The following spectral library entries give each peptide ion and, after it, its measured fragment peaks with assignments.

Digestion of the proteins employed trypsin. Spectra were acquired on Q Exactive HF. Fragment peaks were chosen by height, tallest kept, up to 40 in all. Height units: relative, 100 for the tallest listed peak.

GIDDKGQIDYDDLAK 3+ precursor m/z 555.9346
104.016   9 / 110.071   9
123.988   6 / 129.102   31 y1-H2O
130.086   8 y1-NH3 / 136.075   27 immonium Y
143.117   55 a2 / 147.112   13 y1
171.112   10 b2 / 175.118   17
178.052   11 / 183.149   9
185.164   6 / 192.068   9
192.998   13 / 193.096   31
210.024   100 / 218.149   14 y2
221.091   10 / 224.040   10
240.097   6 / 312.177   7
446.259   7 y4 / 503.772   10
504.274   19 / 538.226   7
638.312   11 / 639.316   11
667.361   10 / 682.387   6
685.396   10 / 724.349   8 y6
775.399   11 / 776.402   14
796.401   12 / 797.405   12
839.379   8 y7 / 889.483   12
1007.546   7 / 1137.533   6 y10
Posterior probability: 99%

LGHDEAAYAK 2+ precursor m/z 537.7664
110.071   65 immonium H / 129.102   70 y1-H2O
130.086   35 y1-NH3 / 136.075   46 immonium Y
147.112   53 y1 / 149.044   22
167.055   37 / 168.055   11
175.118   12 / 195.087   19 int. GH
199.180   16 / 218.149   37 y2
223.062   10 / 239.094   12
253.092   15 int. HD / 281.050   18
299.061   100 / 301.058   46
308.171   15 b3 / 344.975   10
345.975   14 / 359.028   10
360.028   17 / 381.212   13 y3
415.036   13 / 416.036   42
417.034   28 / 452.710   70 y8++
463.704   11 / 481.221   40 y9++
524.206   12 / 581.228   13
623.276   11 b6 / 652.331   13 y6
687.269   10 / 694.314   28 b7
702.350   12 / 767.354   42 y7
846.410   20 / 857.373   13 b8
Posterior probability: 99%

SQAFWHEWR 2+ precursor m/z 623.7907
104.053   12 / 105.066   49
110.071   37 immonium H / 120.081   97 immonium F
129.102   27 / 136.075   15
147.112   16 / 159.091   26 immonium W
167.055   11 / 175.119   39 y1
181.060   21 / 187.144   15
199.071   11 b2-NH3 / 216.097   100 b2
221.084   20 / 224.041   23
225.043   29 / 235.117   11
239.094   40 / 249.123   16
287.134   55 b3 / 288.134   11
295.102   20 / 299.061   14
314.152   11 y4++ / 361.197   49 y2
381.223   24 / 407.192   13 y5++
490.239   24 y3 / 516.242   11 y7++
627.298   67 y4 / 659.348   21
744.407   13 / 813.377   68 y5
815.440   21 / 845.445   21
879.402   11 / 960.443   48 y6
962.479   10 / 1031.480   68 y7
Posterior probability: 99%

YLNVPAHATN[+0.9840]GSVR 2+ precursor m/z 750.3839
110.071   10 immonium H / 129.102   8
136.075   24 immonium Y / 147.113   5
169.097   5 int. PA / 175.119   15 y1
186.123   17 / 192.068   8
209.564   5 / 209.590   6
210.025   5 / 224.040   15
226.037   4 / 228.133   7 int. LN
249.159   28 a2 / 277.154   27 b2
377.186   4 / 391.196   63 b3
418.240   43 y4 / 421.708   14 y8++
462.272   9 a4 / 490.266   5 b4
491.242   4 / 496.749   4 y10-H2O++
505.753   31 y10++ / 518.770   13
526.759   6 / 533.265   11 y5
555.286   7 y11++ / 634.318   10 y6
705.352   14 y7 / 732.373   5
741.367   4 / 741.861   4 p-NH3++
788.348   6 / 842.410   10 y8
913.437   7 / 992.484   5 y10-H2O
1010.498   100 y10 / 1223.589   7
Posterior probability: 99%